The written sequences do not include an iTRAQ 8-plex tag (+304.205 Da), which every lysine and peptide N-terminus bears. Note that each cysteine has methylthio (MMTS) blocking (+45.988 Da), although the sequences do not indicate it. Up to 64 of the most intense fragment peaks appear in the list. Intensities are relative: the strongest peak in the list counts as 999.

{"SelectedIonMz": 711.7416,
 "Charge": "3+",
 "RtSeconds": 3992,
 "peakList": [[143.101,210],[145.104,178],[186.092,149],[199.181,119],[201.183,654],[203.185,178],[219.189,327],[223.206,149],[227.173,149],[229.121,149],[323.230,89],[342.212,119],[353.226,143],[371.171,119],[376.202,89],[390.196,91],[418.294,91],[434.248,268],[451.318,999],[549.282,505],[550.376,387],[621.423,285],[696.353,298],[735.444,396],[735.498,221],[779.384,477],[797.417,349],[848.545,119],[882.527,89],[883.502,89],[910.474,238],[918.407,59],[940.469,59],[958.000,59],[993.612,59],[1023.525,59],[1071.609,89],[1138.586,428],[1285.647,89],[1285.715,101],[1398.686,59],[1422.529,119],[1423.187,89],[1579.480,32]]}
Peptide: EDFTLLDFINAVK
Conf.: secure
Modified residues: only the fixed ones; Molecular formula: C85[13C]14H157N21[15N]2O28; Error: +2.4 ppm; Backbone bonds with an ion: 9 of 12; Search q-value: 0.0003; From protein: Ubiquitin-like modifier-activating enzyme 6 (UBA6, A0AVT1); Protein positions: 964-976; Protein's organism: Homo sapiens; Neutral mass: 2132.203 Da; Residues the ladder does not order: T4-L5, L6-D7, I9-N10
Fragment ions: 451.318 -> y1, 549.282 -> b2, 779.384 -> b4-H2O, 1138.586 -> b7, 550.376 -> y2, 696.353 -> b3, 621.423 -> y3, 434.248 -> b1, 910.474 -> b5, 227.173 -> int. LL, 199.181 -> int. LL-CO, 848.545 -> y5, 1285.647 -> b8

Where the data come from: The sample originates from Homo sapiens. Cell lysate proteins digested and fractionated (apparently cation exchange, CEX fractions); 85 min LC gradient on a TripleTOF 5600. Conditions of this sample: strain: Calu-3; material: cells. The digesting enzyme was trypsin. The instrument used was TripleTOF 5600.